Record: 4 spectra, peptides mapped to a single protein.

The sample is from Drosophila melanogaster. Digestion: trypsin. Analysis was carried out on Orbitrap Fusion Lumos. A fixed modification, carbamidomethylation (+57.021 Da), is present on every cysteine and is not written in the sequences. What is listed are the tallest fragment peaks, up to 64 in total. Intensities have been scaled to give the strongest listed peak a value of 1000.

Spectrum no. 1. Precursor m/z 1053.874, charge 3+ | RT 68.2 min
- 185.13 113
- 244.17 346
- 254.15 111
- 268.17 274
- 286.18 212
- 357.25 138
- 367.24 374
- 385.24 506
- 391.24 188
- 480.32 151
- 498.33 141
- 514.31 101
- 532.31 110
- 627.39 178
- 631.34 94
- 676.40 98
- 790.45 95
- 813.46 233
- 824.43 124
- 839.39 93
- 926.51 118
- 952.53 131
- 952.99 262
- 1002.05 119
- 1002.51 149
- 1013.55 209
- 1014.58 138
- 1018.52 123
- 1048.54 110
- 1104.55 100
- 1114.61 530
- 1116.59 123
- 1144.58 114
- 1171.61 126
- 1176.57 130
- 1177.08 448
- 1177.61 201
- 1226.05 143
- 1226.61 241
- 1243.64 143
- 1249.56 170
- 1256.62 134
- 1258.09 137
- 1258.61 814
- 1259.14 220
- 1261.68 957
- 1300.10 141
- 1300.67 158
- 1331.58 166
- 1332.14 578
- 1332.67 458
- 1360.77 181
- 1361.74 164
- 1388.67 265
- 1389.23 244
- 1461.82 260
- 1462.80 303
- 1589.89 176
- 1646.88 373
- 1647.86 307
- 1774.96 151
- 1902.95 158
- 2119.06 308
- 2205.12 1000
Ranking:
  IATVLFYM[Oxidation]SDVEQGGATVFTSLHTALFPK (secure, 99%)
Identified fragments: 185.13 = b2, 244.17 = y2, 268.17 = b3-H2O, 286.18 = b3, 357.25 = a4, 367.24 = b4-H2O, 385.24 = b4, 391.24 = y3, 480.32 = b5-H2O, 498.33 = b5, 627.39 = b6-H2O, 631.34 = y11 2+, 676.40 = y6, 790.45 = b7-H2O, 813.46 = y7, 1002.05 = y19 2+, 1114.61 = y10, 1144.58 = y22-CH4SO 2+, 1176.57 = y22 2+, 1256.62 = b11, 1258.09 = y23 2+, 1261.68 = y11, 1360.77 = y12, 1461.82 = y13, 1589.89 = y15, 1646.88 = y16, 1774.96 = y17, 2205.12 = y21

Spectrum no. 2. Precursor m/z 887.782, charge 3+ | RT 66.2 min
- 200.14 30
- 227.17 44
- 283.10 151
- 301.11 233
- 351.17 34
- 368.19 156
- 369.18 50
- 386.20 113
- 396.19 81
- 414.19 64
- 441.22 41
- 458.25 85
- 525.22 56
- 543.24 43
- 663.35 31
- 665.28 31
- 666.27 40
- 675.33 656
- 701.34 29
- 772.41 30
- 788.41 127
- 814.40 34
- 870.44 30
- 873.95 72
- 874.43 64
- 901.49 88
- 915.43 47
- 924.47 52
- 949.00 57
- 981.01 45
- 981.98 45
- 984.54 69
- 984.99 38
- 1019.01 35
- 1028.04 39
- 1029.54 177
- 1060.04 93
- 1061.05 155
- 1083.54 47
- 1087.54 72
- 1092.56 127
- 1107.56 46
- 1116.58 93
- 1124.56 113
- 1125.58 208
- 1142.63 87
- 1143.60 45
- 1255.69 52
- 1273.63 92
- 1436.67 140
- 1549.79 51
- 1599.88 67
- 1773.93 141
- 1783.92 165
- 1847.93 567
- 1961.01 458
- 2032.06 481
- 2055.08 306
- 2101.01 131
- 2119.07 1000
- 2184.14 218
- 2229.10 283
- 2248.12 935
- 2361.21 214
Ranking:
  EGNIESALTM[Oxidation]TNELLQLLPHHER (secure, 99%)
Identified fragments: 227.17 = internal LL, 283.10 = b3-H2O, 301.11 = b3, 386.20 = y6-NH3 2+, 396.19 = b4-H2O, 414.19 = b4, 441.22 = y3, 525.22 = b5-H2O, 543.24 = b5, 675.33 = y5, 788.41 = y6, 873.95 = y14 2+, 901.49 = y7, 915.43 = b9, 924.47 = y15 2+, 981.01 = y16 2+, 1028.04 = y18-CH4SO 2+, 1029.54 = y8, 1060.04 = y18 2+, 1124.56 = y19 2+, 1142.63 = y9, 1783.92 = y15-CH4SO, 1847.93 = y15, 1961.01 = y16, 2032.06 = y17, 2055.08 = y18-CH4SO, 2119.07 = y18, 2248.12 = y19, 2361.21 = y20

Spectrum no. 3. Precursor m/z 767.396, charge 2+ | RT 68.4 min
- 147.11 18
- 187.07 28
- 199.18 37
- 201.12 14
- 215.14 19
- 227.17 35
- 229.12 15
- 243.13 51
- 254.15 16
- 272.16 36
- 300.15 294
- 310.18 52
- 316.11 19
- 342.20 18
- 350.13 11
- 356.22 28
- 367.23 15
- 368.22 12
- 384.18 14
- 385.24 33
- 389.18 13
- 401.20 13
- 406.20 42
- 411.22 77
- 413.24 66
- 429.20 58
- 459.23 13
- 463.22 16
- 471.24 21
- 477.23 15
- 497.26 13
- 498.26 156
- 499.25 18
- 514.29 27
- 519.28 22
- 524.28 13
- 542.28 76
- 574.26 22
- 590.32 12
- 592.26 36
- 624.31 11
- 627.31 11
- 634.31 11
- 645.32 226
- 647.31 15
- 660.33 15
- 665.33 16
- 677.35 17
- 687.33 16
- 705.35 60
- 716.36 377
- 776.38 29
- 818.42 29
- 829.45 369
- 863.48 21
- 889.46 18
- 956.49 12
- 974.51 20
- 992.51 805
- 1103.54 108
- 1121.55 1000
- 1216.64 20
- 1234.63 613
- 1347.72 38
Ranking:
  ADILEYLAFSTYK (secure, 99%)
Identified fragments: 147.11 = y1, 187.07 = b2, 199.18 = internal IL-CO, 201.12 = internal DI-CO, 215.14 = internal LE-CO, 227.17 = internal IL, 229.12 = internal DI, 243.13 = internal LE, 272.16 = a3, 300.15 = b3, 310.18 = y2, 342.20 = internal DIL, 356.22 = internal ILE, 385.24 = a4, 406.20 = internal LEY, 411.22 = y3, 413.24 = b4, 471.24 = internal DILE, 477.23 = internal EYLA, 498.26 = y4, 514.29 = a5, 519.28 = internal ILEY, 524.28 = b5-H2O, 542.28 = b5, 627.31 = y5-H2O, 645.32 = y5, 677.35 = a6, 687.33 = b6-H2O, 705.35 = b6, 716.36 = y6, 818.42 = b7, 829.45 = y7, 889.46 = b8, 992.51 = y8, 1103.54 = y9-H2O, 1121.55 = y9, 1216.64 = y10-H2O, 1234.63 = y10, 1347.72 = y11

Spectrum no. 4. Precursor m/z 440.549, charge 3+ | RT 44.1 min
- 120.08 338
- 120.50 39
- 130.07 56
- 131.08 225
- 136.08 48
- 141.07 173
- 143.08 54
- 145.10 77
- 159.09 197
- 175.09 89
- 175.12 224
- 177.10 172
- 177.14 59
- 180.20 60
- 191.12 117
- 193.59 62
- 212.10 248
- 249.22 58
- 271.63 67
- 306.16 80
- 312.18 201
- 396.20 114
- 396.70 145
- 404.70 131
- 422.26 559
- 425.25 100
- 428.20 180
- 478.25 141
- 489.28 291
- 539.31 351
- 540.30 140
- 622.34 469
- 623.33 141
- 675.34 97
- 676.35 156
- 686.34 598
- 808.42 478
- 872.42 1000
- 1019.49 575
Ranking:
  GTAAFWM[Oxidation]NLHR (secure, 99%)
Identified fragments: 120.08 = immonium F, 131.08 = a2, 141.07 = b2-H2O, 159.09 = immonium W, 175.12 = y1, 212.10 = b3-H2O, 312.18 = y2, 425.25 = y3, 428.20 = y6-NH3 2+, 539.31 = y4, 622.34 = y5-CH4SO, 686.34 = y5, 872.42 = y6, 1019.49 = y7

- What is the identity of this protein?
  procollagen-proline 4-dioxygenase (PH4alphaEFB, Q9VA69).

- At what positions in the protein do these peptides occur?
  ADILEYLAFSTYK (214-226), EGNIESALTMTNELLQLLPHHER (227-249), IATVLFYMSDVEQGGATVFTSLHTALFPK (461-489), GTAAFWMNLHR (491-501).

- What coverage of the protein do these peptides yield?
  The protein has 550 residues and they cover 76 of them (14%).